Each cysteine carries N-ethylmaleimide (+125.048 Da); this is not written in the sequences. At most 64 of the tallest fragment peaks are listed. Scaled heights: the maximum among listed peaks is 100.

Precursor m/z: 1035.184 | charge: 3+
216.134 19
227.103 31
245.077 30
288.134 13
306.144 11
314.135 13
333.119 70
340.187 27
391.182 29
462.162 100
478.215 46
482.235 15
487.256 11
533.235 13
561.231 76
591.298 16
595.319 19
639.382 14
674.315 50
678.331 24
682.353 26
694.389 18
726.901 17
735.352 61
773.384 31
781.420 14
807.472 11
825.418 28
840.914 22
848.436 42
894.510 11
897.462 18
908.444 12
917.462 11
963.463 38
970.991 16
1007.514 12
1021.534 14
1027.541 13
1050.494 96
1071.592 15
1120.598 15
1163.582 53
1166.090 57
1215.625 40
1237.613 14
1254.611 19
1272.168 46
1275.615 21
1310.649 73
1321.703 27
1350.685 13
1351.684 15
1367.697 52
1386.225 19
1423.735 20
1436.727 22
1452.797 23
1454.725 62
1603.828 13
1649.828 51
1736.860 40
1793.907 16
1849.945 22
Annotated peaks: 216.134 internal SK; 227.103 internal PE; 245.077 y2-H2O; 314.135 internal SPE; 333.119 b2; 340.187 internal PEI; 391.182 y3; 462.162 b3; 478.215 y4; 482.235 y9²⁺; 487.256 internal PEIF; 533.235 a4; 561.231 b4; 591.298 y5; 674.315 b5; 678.331 y6; 735.352 y7; 773.384 b6; 825.418 y15²⁺; 840.914 b15²⁺; 848.436 y8; 897.462 b16²⁺; 963.463 y9; 970.991 b17²⁺; 1027.541 b18²⁺; 1050.494 y10; 1163.582 y11; 1166.090 y22²⁺; 1215.625 y23²⁺; 1254.611 b11; 1272.168 y24²⁺; 1310.649 y12; 1321.703 y25²⁺; 1367.697 b12; 1386.225 y26²⁺; 1423.735 y13; 1436.727 b13-H2O; 1454.725 b13; 1649.828 y15; 1736.860 y16; 1793.907 b16; 1849.945 y17
Proposed peptides: {"NW(diox)EVLVGSSHILSPEIFLSDLGSLSKED": "fairly confident, 90%"}
Mods: dioxidation on W2 | Theoretical neutral mass: 3102.5397 Da | Backbone bonds with an ion: 19 of 27 | Protein's organism: Drosophila melanogaster | Precursor neutral mass: 3102.530 Da | Residues whose order the peaks leave open: N1-W2, G7-I11, P14-E15, K26-D28

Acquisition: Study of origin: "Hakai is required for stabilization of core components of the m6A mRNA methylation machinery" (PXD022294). The sample was prepared from Drosophila melanogaster. Experimental condition: strain: S2R+; material: cells; silac mix: Hakai knockdown (heavy) vs lacZ control knockdown (light), forward. Digested with trypsin. Fragmentation: HCD; instrument: Q Exactive Plus.